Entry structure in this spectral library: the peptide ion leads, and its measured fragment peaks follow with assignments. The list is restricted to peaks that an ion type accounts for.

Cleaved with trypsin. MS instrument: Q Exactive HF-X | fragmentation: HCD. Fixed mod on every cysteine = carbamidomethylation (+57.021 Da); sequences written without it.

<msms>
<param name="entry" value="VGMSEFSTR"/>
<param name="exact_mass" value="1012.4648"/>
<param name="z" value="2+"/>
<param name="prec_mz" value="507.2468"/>
<Mz>102.056 104.055 129.104 157.099 175.121 363.202 510.275 639.318 726.352 857.392 914.414</Mz>
<rel>18 68 49 20 27 14 45 34 100 28 91</rel>
<assignment>"E immonium" "M immonium" "a2" "b2" "y1" "y3" "y4" "y5" "y6" "y7" "y8"</assignment>
</msms>
ID confidence: confident